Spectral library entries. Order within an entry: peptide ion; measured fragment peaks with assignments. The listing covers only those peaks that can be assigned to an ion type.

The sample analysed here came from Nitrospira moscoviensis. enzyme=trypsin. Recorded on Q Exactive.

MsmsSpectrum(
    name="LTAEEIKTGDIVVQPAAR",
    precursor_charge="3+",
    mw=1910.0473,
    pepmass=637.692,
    moz=np.array([145.097, 158.093, 169.098, 173.093, 175.119, 187.145, 197.129, 201.087, 207.627, 215.139, 228.135, 229.132, 240.135, 242.186, 246.157, 259.094, 268.166, 274.104, 302.135, 317.193, 330.130, 387.186, 397.219, 402.198, 414.247, 431.178, 443.214, 525.281, 526.249, 542.306, 544.258, 627.862, 628.364, 639.331, 641.375, 657.348, 740.443, 853.527, 968.560, 1025.575, 1058.538, 1126.623, 1171.621, 1254.718]),
    rel_int=np.array([39, 54, 67, 139, 306, 422, 285, 214, 73, 267, 129, 51, 63, 74, 69, 81, 109, 51, 68, 63, 282, 52, 192, 61, 999, 92, 48, 156, 45, 405, 93, 60, 72, 39, 682, 61, 308, 112, 44, 168, 172, 369, 65, 126]),
    ann=["int(TA-CO)", "y1-NH3", "int(PA)", "int(TA)", "y1", "a2", "b2-H2O", "int(AE)", "y4^2", "b2", "int(VQ)", "y2-NH3", "int(PAA)", "int(IK)", "y2", "int(EE)", "b3-H2O", "int(TGD)", "int(TAE)", "y3", "int(AEE)", "int(TGDI)", "y4-NH3", "int(KTGD)", "y4", "int(TAEE)", "int(AEEI)", "y5-NH3", "b5-H2O", "y5", "b5", "y12^2", "y12^2+i", "b6-H2O", "y6", "b6", "y7", "y8", "y9", "y10", "b10", "y11", "b11", "y12"]
)
P(correct): 99%

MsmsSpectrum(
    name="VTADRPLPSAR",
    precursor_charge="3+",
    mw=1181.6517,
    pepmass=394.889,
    moz=np.array([86.097, 112.087, 158.092, 173.128, 175.118, 201.122, 207.112, 398.742, 430.238, 491.773, 542.297, 640.380]),
    rel_int=np.array([999, 162, 195, 361, 791, 164, 111, 261, 157, 460, 608, 232]),
    ann=["immonium L/I", "immonium R-NH3", "y1-NH3", "a2", "y1", "b2", "y4-NH3^2", "y7^2", "y4", "y9^2", "y10^2", "y6"]
)
P(correct): 99%

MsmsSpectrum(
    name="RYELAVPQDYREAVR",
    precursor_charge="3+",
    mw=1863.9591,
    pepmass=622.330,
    moz=np.array([136.076, 157.108, 157.134, 158.093, 173.093, 175.119, 185.129, 197.129, 201.088, 215.140, 226.120, 243.134, 251.103, 279.098, 345.226, 397.220, 449.216, 474.269, 558.780, 562.299, 567.289, 616.656, 616.987, 633.337, 704.413, 708.884, 715.377, 732.406, 796.399, 854.941, 855.441, 957.511, 1055.515, 1072.545, 1116.545]),
    rel_int=np.array([202, 73, 104, 70, 61, 364, 104, 51, 47, 302, 50, 55, 100, 83, 54, 999, 65, 69, 48, 50, 50, 76, 114, 213, 105, 48, 54, 183, 46, 61, 76, 54, 81, 319, 96]),
    ann=["immonium Y", "y1-H2O", "int(LA-CO)", "y1-NH3", "int(EA-CO)", "y1", "int(LA)", "int(VP)", "int(EA)", "int(EL-CO)", "int(PQ)", "int(EL)", "int(DY-CO)", "int(DY)", "y3", "y6^2", "b3", "y4", "y9-NH3^2", "b4", "y9^2", "prec-NH3^3", "prec-NH3^3+i", "b5", "a6", "y12^2", "b6-NH3", "b6", "b13^2", "y14^2", "y14^2+i", "b8", "b9-NH3", "b9", "y9-NH3"]
)
P(correct): 99%